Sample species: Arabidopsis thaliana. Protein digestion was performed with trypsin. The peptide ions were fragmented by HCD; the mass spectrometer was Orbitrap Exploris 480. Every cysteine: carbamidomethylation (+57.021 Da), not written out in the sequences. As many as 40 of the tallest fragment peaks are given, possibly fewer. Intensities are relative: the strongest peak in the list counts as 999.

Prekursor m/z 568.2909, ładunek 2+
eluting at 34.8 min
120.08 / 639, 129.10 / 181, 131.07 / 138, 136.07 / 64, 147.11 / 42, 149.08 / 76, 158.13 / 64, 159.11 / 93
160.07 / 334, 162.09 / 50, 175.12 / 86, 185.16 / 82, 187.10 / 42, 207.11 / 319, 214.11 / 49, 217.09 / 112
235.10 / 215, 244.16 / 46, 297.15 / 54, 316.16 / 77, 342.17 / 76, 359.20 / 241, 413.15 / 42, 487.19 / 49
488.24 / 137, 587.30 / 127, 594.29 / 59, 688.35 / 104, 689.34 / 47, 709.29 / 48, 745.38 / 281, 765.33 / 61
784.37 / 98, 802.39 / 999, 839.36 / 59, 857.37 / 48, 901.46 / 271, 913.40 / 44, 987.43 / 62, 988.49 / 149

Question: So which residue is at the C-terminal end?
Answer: R, arginine.

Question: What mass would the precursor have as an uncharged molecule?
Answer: The m/z less the proton mass (1.00728), all multiplied by 2, is 1134.567 Da.

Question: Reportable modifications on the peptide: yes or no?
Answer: No, none.

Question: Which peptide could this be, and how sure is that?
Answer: FSVGGTVEPSR (near certain)

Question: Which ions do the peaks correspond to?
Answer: y(1) 175.12 | y(3) 359.20 | y(4) 488.24 | y(5) 587.30 | y(6) 688.35 | y(7) 745.38 | y(8) 802.39 | y(9) 901.46 | y(10) 988.49 | b(2) 235.10 | y(3)-17 342.17 | y(8)-18 784.37 | b(2)-18 217.09 | b(3)-18 316.16 | a(2) 207.11 | internal SV-28 159.11 | internal SV 187.10 | internal VGG 214.11 | immonium F 120.08

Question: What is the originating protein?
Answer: Adagio protein 2 (ADO2, Q8W420), residues 284 to 294; number of other genes with the same peptide: 3.

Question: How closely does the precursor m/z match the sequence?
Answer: Theoretical m/z = 568.2907, thus error = +0.3 ppm.

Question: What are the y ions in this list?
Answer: y1, y3, y4, y5, y6, y7, y8, y9 and y10.

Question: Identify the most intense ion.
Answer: m/z 802.39 is identified as y(8), representing the last 8 residues (GGTVEPSR), charge 1+.